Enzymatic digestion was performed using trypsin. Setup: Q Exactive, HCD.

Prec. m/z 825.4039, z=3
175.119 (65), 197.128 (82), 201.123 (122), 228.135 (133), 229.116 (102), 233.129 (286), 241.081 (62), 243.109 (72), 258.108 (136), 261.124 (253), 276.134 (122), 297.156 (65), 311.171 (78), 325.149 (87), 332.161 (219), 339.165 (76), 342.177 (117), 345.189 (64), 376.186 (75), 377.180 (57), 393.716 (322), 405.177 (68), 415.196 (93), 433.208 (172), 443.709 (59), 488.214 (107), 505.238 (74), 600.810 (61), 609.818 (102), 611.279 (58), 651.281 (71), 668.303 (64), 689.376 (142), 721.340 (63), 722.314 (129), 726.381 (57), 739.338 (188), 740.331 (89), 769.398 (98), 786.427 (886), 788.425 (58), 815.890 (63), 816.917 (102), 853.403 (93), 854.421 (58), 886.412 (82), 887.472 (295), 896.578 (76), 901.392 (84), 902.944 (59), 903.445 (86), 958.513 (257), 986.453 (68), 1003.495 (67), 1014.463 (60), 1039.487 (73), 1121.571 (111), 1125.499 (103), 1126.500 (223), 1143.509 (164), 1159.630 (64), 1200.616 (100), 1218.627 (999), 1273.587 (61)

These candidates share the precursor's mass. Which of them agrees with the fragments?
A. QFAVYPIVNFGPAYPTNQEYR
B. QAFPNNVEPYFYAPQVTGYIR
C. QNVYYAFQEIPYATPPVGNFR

Option: C; peptide: QNVYYAFQEIPYATPPVGNFR. Tally of matched b and y ions: 2 for A, 1 for B and 18 for C.

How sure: 90%
What each peak is:
1218.63  y11
786.43  y7
393.72  y7++
887.47  y8
233.13  PY-CO internal
958.51  y9
261.12  PY internal
332.16  PYA internal
739.34  b6
433.21  PYAT internal
1143.51  b9
689.38  y6
258.11  QE internal
722.31  b6-NH3
276.13  FQ internal
342.18  b3
1121.57  y10
488.21  b4-NH3
1125.50  b9-H2O
609.82  y11++
1200.62  y11-H2O
769.40  y7-NH3
325.15  b3-NH3
197.13  PV internal
886.41  b7
505.24  b4
243.11  b2
651.28  b5-NH3
405.18  FQE internal
175.12  y1
668.30  b5
345.19  y6++
721.34  b6-H2O
600.81  y11-H2O++
1014.46  b8
377.18  NVY internal